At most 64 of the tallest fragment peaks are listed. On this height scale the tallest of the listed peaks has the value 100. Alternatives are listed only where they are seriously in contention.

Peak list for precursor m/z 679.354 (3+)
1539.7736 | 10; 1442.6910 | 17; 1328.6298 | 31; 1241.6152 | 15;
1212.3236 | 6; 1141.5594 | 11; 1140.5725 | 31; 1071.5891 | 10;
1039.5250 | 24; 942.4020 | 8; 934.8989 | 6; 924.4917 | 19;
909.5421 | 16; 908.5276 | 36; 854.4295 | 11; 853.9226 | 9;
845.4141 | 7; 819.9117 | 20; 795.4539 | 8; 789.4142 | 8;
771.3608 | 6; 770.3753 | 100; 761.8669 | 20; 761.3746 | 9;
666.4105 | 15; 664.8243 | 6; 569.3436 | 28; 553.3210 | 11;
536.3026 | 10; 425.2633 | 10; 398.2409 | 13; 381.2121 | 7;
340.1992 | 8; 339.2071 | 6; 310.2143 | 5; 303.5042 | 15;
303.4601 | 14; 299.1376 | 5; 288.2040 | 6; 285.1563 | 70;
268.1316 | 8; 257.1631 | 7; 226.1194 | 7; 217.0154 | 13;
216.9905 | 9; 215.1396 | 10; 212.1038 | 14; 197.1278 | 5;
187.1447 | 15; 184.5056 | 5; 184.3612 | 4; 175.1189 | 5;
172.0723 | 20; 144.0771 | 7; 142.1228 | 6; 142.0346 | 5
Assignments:
* 175.12 = y1 +R
* 288.20 = y2 +L
* 425.26 = y3 +H
* 553.32 = y4 +Q
* 666.41 = y5 +L
* 795.45 = y6 +E
* 924.49 = y7 +E
* 1039.53 = y8 +D
* 1140.57 = y9 +T
* 664.82 = y11²⁺ +ST
* 1442.69 = y12 +N
* 770.38 = y13²⁺ +P
* 819.91 = y14²⁺ +V
* 172.07 = b2 +NG
* 285.16 = b3 +L
* 398.24 = b4 +L
* 1241.62 = b12
* 536.30 = y4-NH3
* 761.37 = y13-H2O²⁺
* 761.87 = y13-NH3²⁺
* 268.13 = b3-NH3
* 381.21 = b4-NH3
* 144.08 = a2
* 257.16 = a3
* 197.13 = internal-VP
* 212.10 = internal-PN
* 299.14 = internal-PNS
* 310.21 = internal-LVP
Ranked matches:
1. NGLLVPNSTTDEELQHLR (confident, 99%)
Elemental formula: C86H142N26O31
Calculated monoisotopic mass: 2035.0334 Da
Intensity explained: 61%
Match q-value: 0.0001
Precursor neutral mass: 2035.040 Da
Order taken from the database: N1-G2, S8-T9

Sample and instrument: The sample was prepared from Drosophila melanogaster. Cells were separated with a subcellular protein fractionation kit with an adapted MNase step, then digested by iST with SP3. Peptides were run on nanoLC C18 with a 50-min gradient and DDA on a Q Exactive HF or Orbitrap Exploris 480. Experimental condition: material: cultured cells; medium: Schneider's Drosophila medium; time: 48 h. The proteins underwent trypsin digestion. The mass spectrometer used was Q Exactive HF, with HCD as the fragmentation method.